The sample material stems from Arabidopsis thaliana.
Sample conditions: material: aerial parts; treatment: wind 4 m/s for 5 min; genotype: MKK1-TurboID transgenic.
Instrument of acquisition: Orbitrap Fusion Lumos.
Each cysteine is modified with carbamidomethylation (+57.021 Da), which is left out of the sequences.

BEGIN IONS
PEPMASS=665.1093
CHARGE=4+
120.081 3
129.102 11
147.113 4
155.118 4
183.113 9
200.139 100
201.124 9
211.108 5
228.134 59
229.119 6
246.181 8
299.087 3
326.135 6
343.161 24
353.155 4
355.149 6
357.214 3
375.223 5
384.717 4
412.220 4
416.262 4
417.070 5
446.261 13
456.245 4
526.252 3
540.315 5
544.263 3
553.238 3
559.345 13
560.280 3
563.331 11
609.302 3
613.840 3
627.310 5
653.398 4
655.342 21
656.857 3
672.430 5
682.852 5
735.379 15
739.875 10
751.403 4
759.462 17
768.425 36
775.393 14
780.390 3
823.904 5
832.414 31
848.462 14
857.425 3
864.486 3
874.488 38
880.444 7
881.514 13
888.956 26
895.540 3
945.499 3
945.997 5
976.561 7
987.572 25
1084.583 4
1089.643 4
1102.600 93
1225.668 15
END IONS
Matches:
1. DLKPSNLLLNANCDLKLGDFGLAR | 0.65
2. DLKPSNLLLNANCDLKIGDFGLAR | 0.35
The sequence fits with Ile and with Leu.
Neutral mass: 2656.408 Da
Marked peaks, assuming the first: 120.081: Imm-F | 200.139: internal NL-CO | 201.124: a2 | 211.108: b2-H2O | 228.134: internal NL | 229.119: b2 | 357.214: b3 | 384.717: b7++ | 412.220: internal PSNL | 416.262: y4 | 563.331: y5 | 655.342: b6 | 682.852: y12++ | 735.379: y7 | 739.875: y13++ | 751.403: b7-NH3 | 768.425: b7 | 775.393: y14++ | 823.904: y15-NH3++ | 832.414: y15++ | 848.462: y8 | 864.486: b8-NH3 | 880.444: y16-NH3++ | 881.514: b8 | 888.956: y16++ | 945.499: y17++ | 945.997: y17++ 13C | 976.561: y9 | 1089.643: y10